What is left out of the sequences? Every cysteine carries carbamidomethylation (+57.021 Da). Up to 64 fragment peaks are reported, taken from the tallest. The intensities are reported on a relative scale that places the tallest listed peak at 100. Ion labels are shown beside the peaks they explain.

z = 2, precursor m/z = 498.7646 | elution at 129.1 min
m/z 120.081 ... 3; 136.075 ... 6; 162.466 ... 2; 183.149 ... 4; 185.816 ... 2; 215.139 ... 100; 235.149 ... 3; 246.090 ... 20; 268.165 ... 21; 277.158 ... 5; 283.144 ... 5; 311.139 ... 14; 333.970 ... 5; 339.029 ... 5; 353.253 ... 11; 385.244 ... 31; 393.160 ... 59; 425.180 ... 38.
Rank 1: no peptide assigned

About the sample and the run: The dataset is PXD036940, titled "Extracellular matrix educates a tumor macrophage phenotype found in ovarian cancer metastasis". The sample comes from Homo sapiens. The study asks whether the tumor extracellular matrix directly educates tumor-associated macrophage phenotypes in ovarian cancer omental metastasis. Patient metastatic tissues were decellularized, and their ECM composition was profiled by ECM-focused proteomics; these profiles were grouped into ECM composition groups and related to disease score and immune cell counts. Monocytes were then cultured on the decellularized tissues. The sample: clinical group: ovarian cancer metastasis; extract: ECM enrichment, urea solubilization, trypsin digest. Proteins were digested with trypsin. Instrument | Q Exactive.